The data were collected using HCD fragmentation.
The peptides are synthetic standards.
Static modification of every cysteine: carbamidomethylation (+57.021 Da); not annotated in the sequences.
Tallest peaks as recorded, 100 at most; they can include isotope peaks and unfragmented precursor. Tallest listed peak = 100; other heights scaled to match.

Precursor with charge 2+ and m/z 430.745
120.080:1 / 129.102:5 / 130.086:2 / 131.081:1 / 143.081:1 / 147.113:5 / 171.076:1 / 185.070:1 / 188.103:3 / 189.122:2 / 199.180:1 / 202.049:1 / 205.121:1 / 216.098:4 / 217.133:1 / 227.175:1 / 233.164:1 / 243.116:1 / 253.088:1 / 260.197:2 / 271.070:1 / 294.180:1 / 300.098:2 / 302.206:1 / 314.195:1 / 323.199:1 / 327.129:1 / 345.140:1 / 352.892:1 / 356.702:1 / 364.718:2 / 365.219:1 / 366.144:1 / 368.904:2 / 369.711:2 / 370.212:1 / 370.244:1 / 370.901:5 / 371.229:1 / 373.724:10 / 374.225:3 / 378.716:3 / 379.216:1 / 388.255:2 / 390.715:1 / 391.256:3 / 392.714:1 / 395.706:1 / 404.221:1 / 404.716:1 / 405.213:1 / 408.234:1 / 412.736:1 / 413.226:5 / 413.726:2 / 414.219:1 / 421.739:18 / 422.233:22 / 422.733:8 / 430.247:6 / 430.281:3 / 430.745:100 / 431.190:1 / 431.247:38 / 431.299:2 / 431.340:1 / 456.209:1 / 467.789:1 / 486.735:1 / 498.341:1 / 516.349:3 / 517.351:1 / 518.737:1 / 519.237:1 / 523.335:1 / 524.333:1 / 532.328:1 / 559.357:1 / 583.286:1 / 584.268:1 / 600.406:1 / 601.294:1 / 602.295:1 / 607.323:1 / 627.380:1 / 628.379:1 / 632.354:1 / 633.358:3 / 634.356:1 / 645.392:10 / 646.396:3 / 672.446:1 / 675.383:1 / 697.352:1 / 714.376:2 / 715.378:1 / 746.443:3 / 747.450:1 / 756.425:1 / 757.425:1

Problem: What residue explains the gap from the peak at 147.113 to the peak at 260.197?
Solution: The gap equals 113.084 and corresponds to leucine or isoleucine (L/I), which has a residue mass of 113.084.

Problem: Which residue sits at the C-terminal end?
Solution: Lysine, written K.

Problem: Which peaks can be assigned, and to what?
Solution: y1 (147.113); y2 (260.197); y3 (388.255); y4 (516.349); y5 (645.392); y5(2+) (323.199); y6 (746.443); y6(2+) (373.724); b2 (216.098); b3 (345.140); b5 (601.294); b6 (714.376); y1-H2O (129.102); y1-NH3 (130.086); y3-H2O (370.244); y3-NH3 (371.229); y4-H2O (498.341); y5-H2O (627.380); y5-H2O(2+) (314.195); y6-H2O(2+) (364.718); b3-H2O (327.129); b4-NH3 (456.209); b5-H2O (583.286); b5-NH3 (584.268); b6-NH3 (697.352); a2 (188.103); prec-H2O(2+) (421.739); prec-NH3(2+) (422.233); prec(2+) (430.745); y6-H2O(2+) isotope (365.219); y6(2+) isotope (374.225); prec-NH3(2+) isotope (422.733); prec(2+) isotope (431.247); y4 isotope (517.351); b5 isotope (602.295); y5-H2O isotope (628.379); y5 isotope (646.396); b6 isotope (715.378); y6 isotope (747.450)

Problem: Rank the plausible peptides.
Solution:
1) NTEKQLK | confident, 99%